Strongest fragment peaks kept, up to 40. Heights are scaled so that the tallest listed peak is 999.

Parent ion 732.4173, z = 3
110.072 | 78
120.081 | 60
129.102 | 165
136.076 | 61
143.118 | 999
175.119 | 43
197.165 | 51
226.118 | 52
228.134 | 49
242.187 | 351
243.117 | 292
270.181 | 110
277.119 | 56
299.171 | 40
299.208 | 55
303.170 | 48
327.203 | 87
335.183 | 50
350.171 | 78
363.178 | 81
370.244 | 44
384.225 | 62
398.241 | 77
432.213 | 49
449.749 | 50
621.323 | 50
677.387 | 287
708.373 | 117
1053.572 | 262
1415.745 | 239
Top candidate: (+57.02)-IVGGLVALPGAHPYIAALYSR
Match probability: 40%
Lower-ranked matches: none of these (60%)
Precursor neutral mass: 2194.230 Da
Peak labels: {"a1": 143.118, "a2": 242.187, "y9": 1053.572, "y13": 1415.745, "y13 2+": 708.373, "b2": 270.181, "b3": 327.203, "internal PGAH": 363.178, "imm. H": 110.072, "b4": 384.225, "imm. Y": 136.076, "a3": 299.208, "internal PGA": 226.118, "internal GGL": 228.134, "y1": 175.119}

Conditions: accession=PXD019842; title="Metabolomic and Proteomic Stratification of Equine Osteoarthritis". Organism: Equus caballus. Conditions of this sample: material: synovial fluid; extract: ProteoMiner depleted. For digestion, trypsin was used. Spectra were acquired on Q Exactive.